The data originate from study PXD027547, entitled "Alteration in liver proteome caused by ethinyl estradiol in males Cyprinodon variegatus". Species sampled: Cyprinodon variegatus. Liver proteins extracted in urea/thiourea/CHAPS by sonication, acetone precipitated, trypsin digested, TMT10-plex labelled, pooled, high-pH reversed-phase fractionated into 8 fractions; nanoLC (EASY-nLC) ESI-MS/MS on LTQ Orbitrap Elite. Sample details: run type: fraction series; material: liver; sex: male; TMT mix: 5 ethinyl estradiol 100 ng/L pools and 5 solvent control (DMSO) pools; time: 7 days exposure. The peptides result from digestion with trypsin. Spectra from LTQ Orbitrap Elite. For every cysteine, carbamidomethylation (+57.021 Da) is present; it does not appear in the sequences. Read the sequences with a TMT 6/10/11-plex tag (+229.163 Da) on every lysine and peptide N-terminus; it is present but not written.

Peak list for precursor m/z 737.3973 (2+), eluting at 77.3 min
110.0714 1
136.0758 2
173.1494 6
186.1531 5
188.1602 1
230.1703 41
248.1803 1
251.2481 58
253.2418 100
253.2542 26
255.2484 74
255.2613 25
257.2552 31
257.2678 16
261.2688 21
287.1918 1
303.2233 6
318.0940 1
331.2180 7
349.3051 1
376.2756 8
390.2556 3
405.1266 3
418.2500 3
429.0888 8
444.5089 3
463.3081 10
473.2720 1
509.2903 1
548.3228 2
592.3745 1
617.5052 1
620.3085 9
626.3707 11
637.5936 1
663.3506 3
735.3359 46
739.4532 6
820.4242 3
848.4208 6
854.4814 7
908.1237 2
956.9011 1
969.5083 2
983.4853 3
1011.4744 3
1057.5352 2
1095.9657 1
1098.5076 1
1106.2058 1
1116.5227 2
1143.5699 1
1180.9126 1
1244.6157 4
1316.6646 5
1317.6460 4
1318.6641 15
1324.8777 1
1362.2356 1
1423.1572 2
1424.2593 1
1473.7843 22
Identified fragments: 136.08 -> imm. Y, 230.17 -> cleaved tag, 303.22 -> a1, 318.09 -> int(SDD), 331.22 -> b1, 376.28 -> y1, 390.26 -> a2, 405.13 -> int(SSDD), 418.25 -> b2, 463.31 -> y2, 620.31 -> b4, 626.37 -> y3, 735.34 -> b5, 739.45 -> y4, 820.42 -> a6, 848.42 -> b6, 854.48 -> y5, 969.51 -> y6, 983.49 -> a7, 1011.47 -> b7, 1098.51 -> b8, 1143.57 -> y8, 1473.78 -> precursor
Rank 1: TSSDDIYSK, 0.99
Modifications: only the fixed ones
Elemental formula: C58[13C]8H106N12[15N]2O23
Calculated monoisotopic mass: 1472.7764 Da
Mass error: +2.4 ppm
Explained intensity: 32%
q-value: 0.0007
Protein: Protein disulfide-isomerase (A0A3Q2CL87)
Cleavage: one end was not made by the enzyme